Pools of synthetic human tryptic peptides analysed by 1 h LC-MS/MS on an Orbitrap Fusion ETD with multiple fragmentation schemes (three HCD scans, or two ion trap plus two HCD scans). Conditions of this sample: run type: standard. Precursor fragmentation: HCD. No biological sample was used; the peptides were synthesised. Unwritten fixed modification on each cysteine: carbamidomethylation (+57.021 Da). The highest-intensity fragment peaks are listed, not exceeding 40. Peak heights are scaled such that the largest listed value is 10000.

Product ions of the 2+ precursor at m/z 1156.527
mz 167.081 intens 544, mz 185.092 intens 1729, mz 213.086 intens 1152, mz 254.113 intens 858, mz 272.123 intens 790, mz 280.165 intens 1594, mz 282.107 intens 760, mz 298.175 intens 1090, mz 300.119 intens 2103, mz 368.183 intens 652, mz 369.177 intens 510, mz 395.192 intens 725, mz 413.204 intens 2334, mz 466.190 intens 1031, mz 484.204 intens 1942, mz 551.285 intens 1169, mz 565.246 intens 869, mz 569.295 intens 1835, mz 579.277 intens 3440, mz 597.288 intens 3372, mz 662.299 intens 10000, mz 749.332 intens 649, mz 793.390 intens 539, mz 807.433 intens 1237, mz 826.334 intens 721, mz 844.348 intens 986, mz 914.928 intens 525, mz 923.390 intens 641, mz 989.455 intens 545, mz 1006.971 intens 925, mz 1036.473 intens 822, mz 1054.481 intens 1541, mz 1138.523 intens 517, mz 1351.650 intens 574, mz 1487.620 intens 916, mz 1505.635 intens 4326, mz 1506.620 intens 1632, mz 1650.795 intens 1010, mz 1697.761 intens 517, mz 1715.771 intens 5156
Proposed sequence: DPSPSLPLPSSSSHSSSPPSSSST
Certainty: high
Could also be: -
Chemical formula: C95H150N26O41; Calculated monoisotopic mass: 2311.0452 Da; Cleavages seen: 9 of 23
Annotated peaks:
- 185.092: a2
- 213.086: b2
- 272.123: a3
- 280.165: internal PSL-H2O
- 282.107: b3-H2O
- 298.175: internal PSL
- 300.119: b3
- 369.177: internal PSPS
- 466.190: b5-H2O
- 484.204: b5
- 565.246: y6
- 569.295: a6
- 579.277: b6-H2O
- 597.288: b6
- 662.299: y7
- 749.332: y8
- 914.928: y19²⁺
- 923.390: y10
- 1006.971: y21²⁺
- 1487.620: y16-H2O
- 1505.635: y16
- 1697.761: y18-H2O
- 1715.771: y18